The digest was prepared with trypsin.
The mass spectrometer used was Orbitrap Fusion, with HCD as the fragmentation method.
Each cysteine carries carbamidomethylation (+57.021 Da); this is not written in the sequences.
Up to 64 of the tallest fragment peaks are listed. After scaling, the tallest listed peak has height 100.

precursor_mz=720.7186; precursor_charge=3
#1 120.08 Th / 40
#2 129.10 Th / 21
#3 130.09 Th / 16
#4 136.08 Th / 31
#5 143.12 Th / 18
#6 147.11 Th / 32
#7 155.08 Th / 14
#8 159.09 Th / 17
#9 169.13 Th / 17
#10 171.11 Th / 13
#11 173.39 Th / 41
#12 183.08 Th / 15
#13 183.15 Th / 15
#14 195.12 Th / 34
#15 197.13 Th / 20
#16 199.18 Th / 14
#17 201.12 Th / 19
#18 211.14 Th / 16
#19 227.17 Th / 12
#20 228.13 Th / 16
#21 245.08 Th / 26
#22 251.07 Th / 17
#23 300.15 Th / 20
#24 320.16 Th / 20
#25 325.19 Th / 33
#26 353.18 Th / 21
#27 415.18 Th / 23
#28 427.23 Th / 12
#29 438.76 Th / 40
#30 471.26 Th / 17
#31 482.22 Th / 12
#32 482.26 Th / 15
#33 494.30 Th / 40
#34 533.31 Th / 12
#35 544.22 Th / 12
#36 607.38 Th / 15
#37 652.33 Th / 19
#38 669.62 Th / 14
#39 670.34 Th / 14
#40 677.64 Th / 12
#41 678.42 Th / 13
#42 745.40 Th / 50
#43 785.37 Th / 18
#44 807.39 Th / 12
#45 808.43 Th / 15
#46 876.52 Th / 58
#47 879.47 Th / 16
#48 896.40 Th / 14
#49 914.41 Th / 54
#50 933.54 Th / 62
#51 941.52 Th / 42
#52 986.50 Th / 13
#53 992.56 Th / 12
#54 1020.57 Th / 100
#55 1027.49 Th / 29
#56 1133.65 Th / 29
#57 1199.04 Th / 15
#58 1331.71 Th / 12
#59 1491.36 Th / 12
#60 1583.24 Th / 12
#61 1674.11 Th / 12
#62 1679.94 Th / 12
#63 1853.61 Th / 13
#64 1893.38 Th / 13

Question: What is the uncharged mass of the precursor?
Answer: Multiplying (m/z − 1.00728) by 3 gives a neutral mass of 2159.134 Da.

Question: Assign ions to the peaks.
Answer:
immonium F	120.08
y1-H2O	129.10
y1-NH3	130.09
int GI-CO	143.12
y1	147.11
int GP	155.08
int GI	171.11
b2-H2O	183.08
y3²⁺	197.13
int IL-CO	199.18
int LS	201.12
int IL	227.17
int DE	245.08
int GIE	300.15
b4-H2O	353.18
int EGLD	415.18
y8²⁺	438.76
b5-H2O	482.22
y4	494.30
y5	607.38
b7-H2O	652.33
b7	670.34
y6	678.42
b8	785.37
y8	876.52
b9-H2O	896.40
b9	914.41
y9	933.54
y10	1020.57
b10	1027.49
y11	1133.65

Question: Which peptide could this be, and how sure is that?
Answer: EAGIEGLDEILSGPTAITFVK
Assignment confidence: confident, 99%

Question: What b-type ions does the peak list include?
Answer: b7, b8, b9 and b10.

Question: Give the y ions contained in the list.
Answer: y1, y3, y4, y5, y6, y8, y9, y10 and y11.